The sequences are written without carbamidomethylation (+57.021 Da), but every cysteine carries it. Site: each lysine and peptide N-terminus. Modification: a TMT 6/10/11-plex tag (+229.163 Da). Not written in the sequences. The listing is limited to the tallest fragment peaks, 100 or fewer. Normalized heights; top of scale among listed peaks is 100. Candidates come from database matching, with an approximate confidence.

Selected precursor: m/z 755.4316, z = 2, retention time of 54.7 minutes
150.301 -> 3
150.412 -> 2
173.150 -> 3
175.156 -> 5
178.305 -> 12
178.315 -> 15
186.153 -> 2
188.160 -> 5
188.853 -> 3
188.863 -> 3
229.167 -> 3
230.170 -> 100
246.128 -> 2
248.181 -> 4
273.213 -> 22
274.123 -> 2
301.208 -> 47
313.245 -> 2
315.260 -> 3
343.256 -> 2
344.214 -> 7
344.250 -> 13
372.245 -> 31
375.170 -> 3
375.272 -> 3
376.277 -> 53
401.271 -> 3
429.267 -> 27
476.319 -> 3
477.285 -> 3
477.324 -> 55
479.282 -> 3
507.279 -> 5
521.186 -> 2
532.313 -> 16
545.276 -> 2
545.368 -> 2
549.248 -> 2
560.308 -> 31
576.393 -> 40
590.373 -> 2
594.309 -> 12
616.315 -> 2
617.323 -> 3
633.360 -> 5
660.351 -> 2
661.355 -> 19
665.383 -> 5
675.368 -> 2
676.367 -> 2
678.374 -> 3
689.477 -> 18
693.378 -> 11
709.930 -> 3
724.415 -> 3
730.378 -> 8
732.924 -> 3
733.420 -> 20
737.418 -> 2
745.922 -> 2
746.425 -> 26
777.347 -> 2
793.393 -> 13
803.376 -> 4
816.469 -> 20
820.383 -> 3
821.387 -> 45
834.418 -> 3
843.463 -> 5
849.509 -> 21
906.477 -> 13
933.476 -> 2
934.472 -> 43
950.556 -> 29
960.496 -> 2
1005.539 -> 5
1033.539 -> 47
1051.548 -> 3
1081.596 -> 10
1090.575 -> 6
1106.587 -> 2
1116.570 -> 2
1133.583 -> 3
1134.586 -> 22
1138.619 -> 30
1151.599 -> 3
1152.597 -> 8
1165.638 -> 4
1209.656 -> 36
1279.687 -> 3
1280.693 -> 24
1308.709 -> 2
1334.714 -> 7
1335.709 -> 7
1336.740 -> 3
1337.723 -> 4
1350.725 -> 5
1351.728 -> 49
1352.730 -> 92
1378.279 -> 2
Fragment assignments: 376.277 [y1 +K], 477.324 [y2 +T], 576.393 [y3 +V], 689.477 [y4 +I], 849.509 [y5 +C], 950.556 [y6 +T], 1081.596 [y7 +M], 1138.619 [y8 +G], 1209.656 [y9 +A], 301.208 [b1 +A], 372.245 [b2 +A], 429.267 [b3 +G], 560.308 [b4 +M], 661.355 [b5 +T], 821.387 [b6 +C], 934.472 [b7 +I], 1033.539 [b8 +V], 1134.586 [b9 +T], 803.376 [b6-H2O], 1116.570 [b9-H2O], 273.213 [a1], 344.250 [a2], 401.271 [a3], 532.313 [a4], 633.360 [a5], 793.393 [a6], 906.477 [a7], 1005.539 [a8], 1106.587 [a9], 746.425 [precursor-H2O++], 246.128 [int(CI-CO)], 274.123 [int(CI)], 375.170 [int(TCI)], 230.170 [whole tag]
Suggested sequence: AAGMTCIVTK
Certainty: confident
Theoretical neutral mass: 1508.8461 Da; Precursor mass error: +1.7 ppm; Bond coverage: 9 of 9; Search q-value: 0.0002; Measured neutral mass: 1508.849 Da; Residues the ladder does not order: none
Likely also present: NYSVPEVDK (2+, m/z 754.92): 507.279 [b2], 590.373 [y3], 594.309 [b3], 693.378 [b4], 816.469 [y5], 1165.638 [y8]

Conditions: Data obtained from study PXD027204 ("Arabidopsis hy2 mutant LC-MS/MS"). The sample material stems from Arabidopsis thaliana. Conditions of this sample: strain: Col-4; material: seedlings; genotype: wild type; medium: half-strength Murashige and Skoog, 1% sucrose, agar; fraction: 5. Proteolysis: trypsin. Acquisition details: instrument Orbitrap Fusion Lumos, fragmentation HCD.